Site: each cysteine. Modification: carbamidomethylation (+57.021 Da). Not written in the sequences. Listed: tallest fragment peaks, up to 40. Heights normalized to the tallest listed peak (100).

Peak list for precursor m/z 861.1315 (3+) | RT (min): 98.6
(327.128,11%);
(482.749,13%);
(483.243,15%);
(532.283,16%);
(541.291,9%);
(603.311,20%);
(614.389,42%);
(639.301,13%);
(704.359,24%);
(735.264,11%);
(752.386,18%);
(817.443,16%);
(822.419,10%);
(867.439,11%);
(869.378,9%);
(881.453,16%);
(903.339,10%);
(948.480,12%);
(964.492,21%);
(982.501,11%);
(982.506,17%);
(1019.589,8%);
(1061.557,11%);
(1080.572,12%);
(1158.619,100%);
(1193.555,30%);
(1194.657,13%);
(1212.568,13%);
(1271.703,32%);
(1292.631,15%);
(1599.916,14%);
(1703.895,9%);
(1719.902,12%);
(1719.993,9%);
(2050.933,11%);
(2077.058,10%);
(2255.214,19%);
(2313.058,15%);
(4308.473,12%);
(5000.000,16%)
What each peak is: 1158.62: y11+, 1271.70: y12+, 1193.56: b12-H2O+, 704.36: y7+, 603.31: y6+, 2255.21: y22+, 817.44: y8+, 1292.63: b13-H2O+, 948.48: y9+, 327.13: b3+, 1061.56: y10+, 869.38: b9+
Candidate sequences:
1. DNPPPGFSGLQTVLPLMLTAVNDGK (90%)
Elemental formula: C115H185N29O36S | Monoisotopic mass: 2580.3258 Da | Mass error: +18.2 ppm | Neutral mass: 2580.373 Da

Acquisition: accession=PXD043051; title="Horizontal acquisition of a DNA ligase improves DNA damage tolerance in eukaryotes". Organism of origin: Adineta vaga. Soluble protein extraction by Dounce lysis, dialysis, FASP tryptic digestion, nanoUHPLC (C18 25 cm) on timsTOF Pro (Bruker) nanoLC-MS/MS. Experimental condition: material: whole animal soluble protein extract. Proteins were cut into peptides with trypsin. Run on timsTOF Pro.